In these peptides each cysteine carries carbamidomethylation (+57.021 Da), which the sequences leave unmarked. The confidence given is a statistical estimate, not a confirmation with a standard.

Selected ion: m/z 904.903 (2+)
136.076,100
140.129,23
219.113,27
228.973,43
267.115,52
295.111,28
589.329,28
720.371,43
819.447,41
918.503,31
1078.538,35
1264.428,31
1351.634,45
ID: YMYGSECVVMSDIVR, 99%
Share of listed intensity explained: 76%
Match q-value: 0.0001
Source protein: L-threonine 3-dehydrogenase, mitochondrial (CELE_F08F3.4, Q22945)
Residues: 59-73
Species: Caenorhabditis elegans
Observed mass: 1807.791 Da
Residues whose order the peaks leave open: Y1-M2, G4-E6, S11-R15
Identified fragments: 136.076 Imm-Y; 267.115 a2; 1351.634 y12; 720.371 y6; 819.447 y7; 1078.538 y9; 918.503 y8; 295.111 b2; 589.329 y5

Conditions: Sample from Caenorhabditis elegans. Conditions of this sample: material: whole animals, neuronal proteins labelled by TurboID; genotype: pkc-1(nj3) loss of function; pan-neuronal TurboID; time: young adult; extract: streptavidin-enriched proteins, total peptides. The protein sample was treated with trypsin for digestion. Mass spectrometer: Q Exactive HF. Fragmentation method: HCD.